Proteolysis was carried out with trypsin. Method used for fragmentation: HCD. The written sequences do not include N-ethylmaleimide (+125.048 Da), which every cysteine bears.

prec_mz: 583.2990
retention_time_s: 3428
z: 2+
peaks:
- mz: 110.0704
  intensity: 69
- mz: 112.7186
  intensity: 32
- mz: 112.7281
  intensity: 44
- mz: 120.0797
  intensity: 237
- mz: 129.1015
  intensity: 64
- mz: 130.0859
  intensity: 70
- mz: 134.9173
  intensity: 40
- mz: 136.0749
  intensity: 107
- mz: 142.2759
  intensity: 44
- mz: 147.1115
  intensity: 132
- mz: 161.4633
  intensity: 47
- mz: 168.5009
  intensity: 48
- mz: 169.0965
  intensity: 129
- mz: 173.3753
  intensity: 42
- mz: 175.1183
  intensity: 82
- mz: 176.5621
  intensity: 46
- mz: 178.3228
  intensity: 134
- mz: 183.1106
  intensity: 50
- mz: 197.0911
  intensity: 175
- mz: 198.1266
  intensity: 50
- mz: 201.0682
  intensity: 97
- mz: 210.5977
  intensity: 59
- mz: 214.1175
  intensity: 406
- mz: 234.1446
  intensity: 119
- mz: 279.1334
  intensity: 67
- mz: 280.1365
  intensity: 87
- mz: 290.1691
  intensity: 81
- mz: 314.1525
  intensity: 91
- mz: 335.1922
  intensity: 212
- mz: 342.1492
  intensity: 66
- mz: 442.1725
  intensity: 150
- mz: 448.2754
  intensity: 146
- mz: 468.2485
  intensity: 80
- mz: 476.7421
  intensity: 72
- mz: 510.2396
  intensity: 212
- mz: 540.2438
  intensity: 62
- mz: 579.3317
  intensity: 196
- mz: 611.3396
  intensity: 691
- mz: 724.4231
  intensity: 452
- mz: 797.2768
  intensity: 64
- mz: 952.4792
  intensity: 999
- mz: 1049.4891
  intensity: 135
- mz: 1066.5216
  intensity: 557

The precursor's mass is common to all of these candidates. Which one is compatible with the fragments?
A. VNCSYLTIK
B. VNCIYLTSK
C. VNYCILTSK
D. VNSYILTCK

The answer is VNCIYLTSK, option B.

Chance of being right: 99%
Explained peaks: [(129.1015, "y1-H2O"), (130.0859, "y1-NH3"), (136.0749, "immonium Y"), (147.1115, "y1"), (197.0911, "b2-NH3"), (214.1175, "b2"), (234.1446, "y2"), (314.1525, "internal CI-CO"), (335.1922, "y3"), (342.1492, "internal CI"), (442.1725, "b3"), (448.2754, "y4"), (476.7421, "y7^2+"), (611.3396, "y5"), (724.4231, "y6"), (952.4792, "y7"), (1049.4891, "y8-NH3"), (1066.5216, "y8")]